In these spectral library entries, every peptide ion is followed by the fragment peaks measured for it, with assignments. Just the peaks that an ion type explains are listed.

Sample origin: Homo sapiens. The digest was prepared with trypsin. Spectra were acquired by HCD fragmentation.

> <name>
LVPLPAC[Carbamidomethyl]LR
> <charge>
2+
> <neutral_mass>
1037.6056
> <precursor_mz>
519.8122
#ProductMz	Abund [%]	Annotation
72.082	26.4	Imm-V
86.097	100.0	Imm-L/I
133.043	4.7	Imm-C(cam)
158.092	1.3	y1-NH3
169.134	1.4	int VP-CO
175.120	8.7	y1
183.149	56.5	int PL-CO
185.165	26.6	a2
197.127	2.4	int VP
211.144	22.0	int PL
213.160	8.1	b2
288.204	1.2	y2
308.665	2.8	y5++
448.235	2.6	y3
599.292	3.5	y5-NH3
616.324	73.7	y5
826.461	23.7	y7
//
Certainty: 99%

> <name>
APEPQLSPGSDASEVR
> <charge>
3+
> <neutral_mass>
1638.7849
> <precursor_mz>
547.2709
#ProductMz	Abund [%]	Annotation
127.087	16.5	int PG-CO
141.102	27.9	a2
155.082	38.6	int PG
158.092	13.1	y1-NH3
159.077	22.9	int AS
169.098	34.2	b2
173.128	15.5	int LS-CO
175.119	69.4	y1
199.108	12.5	int PE-CO
201.123	15.7	int LS
203.067	17.6	int SD
226.119	100.0	int PQ
227.102	26.6	int PE
242.113	23.2	int SPG
274.188	87.3	y2
298.142	21.7	b3
339.204	42.4	int PQL
357.141	47.7	int PGSD
403.231	20.9	y3
426.234	18.8	int PQLS
452.212	16.5	int PEPQ
490.263	95.3	y4
523.252	52.2	b5
561.300	98.9	y5
565.296	12.6	int PEPQL
608.338	16.2	a6
636.337	45.1	b6
676.325	50.3	y6
705.358	40.1	b7-H2O
723.370	32.1	b7
763.357	41.1	y7
802.370	28.4	y8-H2O
820.381	83.0	y8
899.419	32.3	y9-H2O
900.412	11.9	y9-NH3
917.435	74.1	y9
//
Certainty: 99%

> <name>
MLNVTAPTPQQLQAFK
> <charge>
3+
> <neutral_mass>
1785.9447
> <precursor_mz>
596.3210
#ProductMz	Abund [%]	Annotation
120.082	34.3	Imm-F
129.103	34.3	y1-H2O
130.087	29.5	y1-NH3
147.114	35.8	y1
217.138	100.0	a2
245.133	29.1	b2
294.184	32.0	y2
354.179	40.3	int PQQ
365.220	34.1	y3
370.211	14.7	int QQL
424.222	13.2	int PTPQ
471.763	15.6	y8-NH3++
476.255	19.5	y4-NH3
480.272	42.0	y8++
493.282	23.2	y4
606.364	38.3	y5
666.359	14.6	int PQQLQA
717.396	34.4	y6-NH3
734.423	60.6	y6
845.459	39.0	y7-NH3
862.483	25.6	y7
959.534	58.3	y8
//
Certainty: 90%